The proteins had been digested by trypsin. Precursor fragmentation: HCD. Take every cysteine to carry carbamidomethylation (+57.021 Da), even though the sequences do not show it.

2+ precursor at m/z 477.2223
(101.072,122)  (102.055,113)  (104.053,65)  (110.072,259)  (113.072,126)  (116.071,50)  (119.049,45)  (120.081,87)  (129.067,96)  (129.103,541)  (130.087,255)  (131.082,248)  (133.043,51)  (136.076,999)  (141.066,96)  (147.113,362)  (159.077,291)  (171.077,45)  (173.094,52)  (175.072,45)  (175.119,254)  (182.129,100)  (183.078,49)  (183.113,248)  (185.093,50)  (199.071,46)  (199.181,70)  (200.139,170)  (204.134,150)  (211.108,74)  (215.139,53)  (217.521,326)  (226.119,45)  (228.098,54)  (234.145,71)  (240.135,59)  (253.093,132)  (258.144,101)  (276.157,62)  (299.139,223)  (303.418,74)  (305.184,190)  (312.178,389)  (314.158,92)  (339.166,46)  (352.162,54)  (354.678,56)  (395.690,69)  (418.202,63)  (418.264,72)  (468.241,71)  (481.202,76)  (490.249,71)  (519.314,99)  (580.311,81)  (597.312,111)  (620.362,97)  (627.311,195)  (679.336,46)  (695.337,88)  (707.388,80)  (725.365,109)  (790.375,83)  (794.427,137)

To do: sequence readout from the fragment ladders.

Neutral precursor mass: 952.430 Da, from m/z 477.2223 at charge 2+.

From the C-terminus, the y series, with water plus one proton (19.018) as its origin:
y1 147.113: +128.095 = K
y2 276.157: +129.044 = E
y4 490.249: +214.092 = possibly D + V (order not shown)
y5 627.311: +137.062 = H
y6 790.375: +163.064 = Y
Difference between MH+ and the last y ion: 163.06 = Y

Result: YYH<214.092>EK, incomplete where a mass is shown.

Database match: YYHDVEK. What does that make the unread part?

DV accounts for the 214.092 gap (calc. 214.095).
The peptide's calculated mass is 952.429 Da.

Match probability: 98%
Peaks accounted for:
- 136.076: immonium Y
- 129.103: y1-H2O
- 147.113: y1
- 110.072: immonium H
- 130.087: y1-NH3
- 299.139: a2
- 627.311: y5
- 102.055: immonium E
- 258.144: y2-H2O
- 314.158: y5(2+)
- 790.375: y6
- 481.202: HDVE internal
- 490.249: y4
- 395.690: y6(2+)
- 276.157: y2
- 352.162: HDV internal